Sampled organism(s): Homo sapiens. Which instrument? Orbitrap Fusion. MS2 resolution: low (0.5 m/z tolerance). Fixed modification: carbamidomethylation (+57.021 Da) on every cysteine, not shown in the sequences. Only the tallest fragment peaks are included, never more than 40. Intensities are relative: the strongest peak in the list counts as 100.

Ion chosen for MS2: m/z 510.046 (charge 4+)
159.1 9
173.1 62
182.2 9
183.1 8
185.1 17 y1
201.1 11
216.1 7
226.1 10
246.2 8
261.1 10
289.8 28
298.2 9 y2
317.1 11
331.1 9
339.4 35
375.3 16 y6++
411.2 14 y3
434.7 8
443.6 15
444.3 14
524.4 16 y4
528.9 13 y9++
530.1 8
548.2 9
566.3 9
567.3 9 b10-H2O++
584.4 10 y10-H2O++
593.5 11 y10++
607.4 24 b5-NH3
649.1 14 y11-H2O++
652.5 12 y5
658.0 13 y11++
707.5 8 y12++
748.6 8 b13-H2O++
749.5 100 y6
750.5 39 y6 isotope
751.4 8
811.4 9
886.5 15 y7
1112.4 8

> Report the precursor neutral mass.
2036.155 Da, which is the difference m/z − 1.00728 multiplied by 4.

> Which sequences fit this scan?
QVK[Label:13C(6)15N(2)]PYVEEGLHPQIIIR[Label:13C(6)15N(4)] (99%)

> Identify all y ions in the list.
y1, y2, y3, y4, y5, y6, y7, y9, y10, y11 and y12.

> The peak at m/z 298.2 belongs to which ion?
Ion y2 is the peak at m/z 298.2: the last 2 residues (IR), charge 1+.

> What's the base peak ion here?
The identity of the m/z 749.5 peak is y6: the last 6 residues (PQIIIR), charge 1+.

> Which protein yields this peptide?
T-complex protein 1 subunit eta (CCT7, Q99832), residues 107 to 123.